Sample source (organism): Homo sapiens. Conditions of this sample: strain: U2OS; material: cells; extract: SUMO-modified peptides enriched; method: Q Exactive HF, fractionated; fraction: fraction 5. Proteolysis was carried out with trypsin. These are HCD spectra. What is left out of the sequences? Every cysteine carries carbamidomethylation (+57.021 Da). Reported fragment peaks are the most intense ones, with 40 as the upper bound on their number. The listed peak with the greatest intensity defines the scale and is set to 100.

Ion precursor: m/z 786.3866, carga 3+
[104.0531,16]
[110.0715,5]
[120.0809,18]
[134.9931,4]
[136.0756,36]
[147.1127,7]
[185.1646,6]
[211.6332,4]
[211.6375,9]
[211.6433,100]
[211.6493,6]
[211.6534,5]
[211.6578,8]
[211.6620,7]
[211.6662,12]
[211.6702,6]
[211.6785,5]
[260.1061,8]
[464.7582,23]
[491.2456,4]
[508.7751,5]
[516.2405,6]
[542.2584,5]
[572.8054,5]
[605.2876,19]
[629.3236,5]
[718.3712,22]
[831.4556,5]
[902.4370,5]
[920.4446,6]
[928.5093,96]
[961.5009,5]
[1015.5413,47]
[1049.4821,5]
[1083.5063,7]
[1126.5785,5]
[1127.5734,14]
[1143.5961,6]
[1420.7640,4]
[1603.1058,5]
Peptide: ATTQNLGSFYMQSPLLNSEQK - 0.99
Chemical formula: C102H161N27O35S | Mass error: +0.4 ppm | Bond coverage: 12 of 20 | Source protein: Zinc finger protein 518A (ZNF518A, Q6AHZ1) | Residues: 907-927 | Taxon: Homo sapiens | Measured neutral mass: 2356.138 Da
Annotation: y8 = 928.5093; y9 = 1015.5413; immonium Y = 136.0756; y8++ = 464.7582; y6 = 718.3712; y5 = 605.2876; immonium F = 120.0809; immonium M = 104.0531; int(MQ) = 260.1061; y1 = 147.1127; b10 = 1083.5063; b5 = 516.2405; y10 = 1143.5961; b9 = 920.4446; y10-NH3 = 1126.5785; b9-H2O = 902.4370; b6 = 629.3236; y7 = 831.4556; y4 = 491.2456